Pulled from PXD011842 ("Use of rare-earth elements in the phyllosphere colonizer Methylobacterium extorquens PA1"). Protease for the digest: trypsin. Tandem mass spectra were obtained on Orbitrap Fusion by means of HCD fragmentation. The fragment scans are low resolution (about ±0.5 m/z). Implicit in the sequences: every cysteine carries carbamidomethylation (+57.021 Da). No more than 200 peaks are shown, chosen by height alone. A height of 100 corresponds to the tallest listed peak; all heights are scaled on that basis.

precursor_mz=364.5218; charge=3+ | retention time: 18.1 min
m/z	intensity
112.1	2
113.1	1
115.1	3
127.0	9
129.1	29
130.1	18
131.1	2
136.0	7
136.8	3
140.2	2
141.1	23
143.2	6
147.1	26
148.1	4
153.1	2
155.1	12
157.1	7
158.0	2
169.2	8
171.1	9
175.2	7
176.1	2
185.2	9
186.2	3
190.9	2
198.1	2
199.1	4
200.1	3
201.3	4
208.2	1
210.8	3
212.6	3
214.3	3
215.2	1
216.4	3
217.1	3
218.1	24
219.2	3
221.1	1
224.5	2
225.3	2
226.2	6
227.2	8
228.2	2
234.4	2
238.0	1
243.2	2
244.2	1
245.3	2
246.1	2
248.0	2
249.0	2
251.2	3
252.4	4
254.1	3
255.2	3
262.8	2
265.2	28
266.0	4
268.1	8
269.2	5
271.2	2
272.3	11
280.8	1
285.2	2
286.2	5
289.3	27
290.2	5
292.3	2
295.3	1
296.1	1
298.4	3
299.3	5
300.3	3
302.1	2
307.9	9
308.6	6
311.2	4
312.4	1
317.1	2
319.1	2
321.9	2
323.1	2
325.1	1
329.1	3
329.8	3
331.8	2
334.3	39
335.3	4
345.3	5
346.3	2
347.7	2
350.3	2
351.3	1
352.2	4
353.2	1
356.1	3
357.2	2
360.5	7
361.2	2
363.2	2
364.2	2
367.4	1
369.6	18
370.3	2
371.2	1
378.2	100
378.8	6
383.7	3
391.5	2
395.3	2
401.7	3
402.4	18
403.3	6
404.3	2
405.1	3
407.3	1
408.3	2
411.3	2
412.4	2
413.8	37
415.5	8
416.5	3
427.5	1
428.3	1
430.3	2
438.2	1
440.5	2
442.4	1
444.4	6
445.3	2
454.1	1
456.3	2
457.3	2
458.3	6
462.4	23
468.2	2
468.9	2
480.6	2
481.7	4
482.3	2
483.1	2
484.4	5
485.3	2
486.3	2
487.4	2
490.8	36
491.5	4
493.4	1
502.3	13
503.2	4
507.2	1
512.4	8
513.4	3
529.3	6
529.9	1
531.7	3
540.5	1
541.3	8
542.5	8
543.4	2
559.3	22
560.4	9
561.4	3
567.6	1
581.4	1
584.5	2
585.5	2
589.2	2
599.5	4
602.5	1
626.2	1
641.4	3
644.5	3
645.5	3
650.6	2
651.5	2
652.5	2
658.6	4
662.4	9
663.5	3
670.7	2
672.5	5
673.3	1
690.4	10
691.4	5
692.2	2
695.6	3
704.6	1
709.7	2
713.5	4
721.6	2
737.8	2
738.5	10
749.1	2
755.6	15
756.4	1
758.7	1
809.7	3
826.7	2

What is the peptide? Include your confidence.
ERTDGMLAAK
Confidence in the match: very high

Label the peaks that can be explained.
129.1 = y1-H2O, 147.1 = y1, 218.1 = y2, 272.3 = y3-NH3, 286.2 = b2, 289.3 = y3, 402.4 = y4, 403.3 = y4 iso1, 502.3 = b4, 503.2 = b4 iso1, 559.3 = b5, 560.4 = b5 iso1, 690.4 = b6, 691.4 = b6 iso1

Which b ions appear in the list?
b2, b4, b5 and b6.